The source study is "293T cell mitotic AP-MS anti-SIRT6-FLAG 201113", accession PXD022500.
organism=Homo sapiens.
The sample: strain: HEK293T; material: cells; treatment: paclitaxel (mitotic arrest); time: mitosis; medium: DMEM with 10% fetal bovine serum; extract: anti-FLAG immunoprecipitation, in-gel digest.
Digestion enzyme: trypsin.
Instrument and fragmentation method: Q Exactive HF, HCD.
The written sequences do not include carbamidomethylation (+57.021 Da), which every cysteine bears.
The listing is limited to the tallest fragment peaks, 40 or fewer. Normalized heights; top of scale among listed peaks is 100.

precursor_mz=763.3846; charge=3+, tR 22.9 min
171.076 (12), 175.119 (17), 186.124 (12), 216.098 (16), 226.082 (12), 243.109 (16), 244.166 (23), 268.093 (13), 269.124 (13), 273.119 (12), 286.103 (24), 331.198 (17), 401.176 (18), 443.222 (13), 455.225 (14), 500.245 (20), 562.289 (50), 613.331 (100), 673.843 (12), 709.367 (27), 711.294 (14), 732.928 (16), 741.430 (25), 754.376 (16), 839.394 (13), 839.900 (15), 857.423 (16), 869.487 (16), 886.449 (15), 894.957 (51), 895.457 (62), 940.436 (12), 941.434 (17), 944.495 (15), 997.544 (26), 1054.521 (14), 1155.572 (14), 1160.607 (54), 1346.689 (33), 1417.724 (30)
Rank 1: ASQD[Dehydrated]VSTTVAWYQQKPGQSPK (0.20) or AS[Dehydrated]QDVSTTVAWYQQKPGQSPK (0.05) or ASQDVS[Dehydrated]TTVAWYQQKPGQSPK (0.05)
The site of the modification is ambiguous.
Fragment annotation for the leading candidate:
216.098 → int SQ
226.082 → int QD[Dehydrated]
244.166 → y2
269.124 → b3-18
273.119 → int GQS
331.198 → y3
613.331 → y6
673.843 → y11^2
709.367 → y12^2
741.430 → y7
869.487 → y8
894.957 → y16-17^2
895.457 → y16-17^2+i
997.544 → y9
1160.607 → y10
1346.689 → y11
1417.724 → y12